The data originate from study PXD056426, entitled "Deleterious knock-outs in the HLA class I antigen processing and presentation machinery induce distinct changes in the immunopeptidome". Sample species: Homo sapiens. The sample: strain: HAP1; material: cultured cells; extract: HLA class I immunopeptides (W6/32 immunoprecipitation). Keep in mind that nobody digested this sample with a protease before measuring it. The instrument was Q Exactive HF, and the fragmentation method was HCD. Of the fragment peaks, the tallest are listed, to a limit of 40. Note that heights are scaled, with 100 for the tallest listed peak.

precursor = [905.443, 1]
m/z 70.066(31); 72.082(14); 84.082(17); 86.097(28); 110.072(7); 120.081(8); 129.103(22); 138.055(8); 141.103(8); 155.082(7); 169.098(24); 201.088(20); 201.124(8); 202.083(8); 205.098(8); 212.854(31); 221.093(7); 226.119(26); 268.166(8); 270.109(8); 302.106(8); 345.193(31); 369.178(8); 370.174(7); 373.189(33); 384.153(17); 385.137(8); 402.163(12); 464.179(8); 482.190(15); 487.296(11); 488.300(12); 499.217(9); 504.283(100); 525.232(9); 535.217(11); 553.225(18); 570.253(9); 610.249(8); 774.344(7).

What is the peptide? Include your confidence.
AESNPAGFL (99%)

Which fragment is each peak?
504.283 -> y5 | 201.088 -> b2 | 402.163 -> b4 | 499.217 -> b5 | 570.253 -> b6 | 774.344 -> b8 | 384.153 -> b4-H2O | 385.137 -> b4-NH3 | 482.190 -> b5-NH3 | 553.225 -> b6-NH3 | 610.249 -> b7-NH3 | 141.103 -> internal-PA-CO | 169.098 -> internal-PA | 202.083 -> internal-SN | 205.098 -> internal-GF | 226.119 -> internal-PAG | 370.174 -> internal-SNPA | 373.189 -> internal-PAGF | 70.066 -> imm(P) | 86.097 -> imm(L/I) | 120.081 -> imm(F)

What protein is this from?
Tectonic-3 (TCTN3, Q6NUS6), residues 240 to 248.

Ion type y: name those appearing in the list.
y5.

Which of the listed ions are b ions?
b2, b4, b5, b6 and b8.